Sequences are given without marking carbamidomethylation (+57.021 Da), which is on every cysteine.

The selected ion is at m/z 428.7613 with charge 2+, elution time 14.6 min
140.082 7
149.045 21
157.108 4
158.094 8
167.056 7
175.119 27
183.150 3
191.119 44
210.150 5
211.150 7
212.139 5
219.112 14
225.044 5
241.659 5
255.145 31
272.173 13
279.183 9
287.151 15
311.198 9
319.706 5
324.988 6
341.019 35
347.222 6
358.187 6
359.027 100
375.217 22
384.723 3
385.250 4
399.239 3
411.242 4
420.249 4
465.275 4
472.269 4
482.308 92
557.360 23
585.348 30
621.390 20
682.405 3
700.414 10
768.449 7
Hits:
  AFRPLPR	secure, 99%
Modifications: none
Formula: C40H65N13O8
Monoisotopic mass: 855.5079 Da
Precursor mass error: +0.2 ppm
Bond coverage: 5 of 6
From protein: Glycodelin (PAEP, P09466)
Order not fixed by the main ion series: A1-F2
Labelled peaks: 175.119 y1, 272.173 y2, 385.250 y3, 482.308 y4, 241.659 y4++, 319.706 y5++, 219.112 b2, 375.217 b3, 472.269 b4, 585.348 b5, 682.405 b6, 157.108 y1-H2O, 158.094 y1-NH3, 255.145 y2-NH3, 465.275 y4-NH3, 621.390 y5-NH3, 311.198 y5-NH3++, 768.449 y6-NH3, 384.723 y6-NH3++, 358.187 b3-NH3, 191.119 a2, 347.222 a3, 420.249 parent-NH3++

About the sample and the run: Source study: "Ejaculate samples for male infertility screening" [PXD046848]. This sample is of Homo sapiens origin. Conditions of this sample: material: whole ejaculate; clinical group: healthy normozoospermic fertile. Cleavage enzyme: trypsin. Run on Q Exactive HF.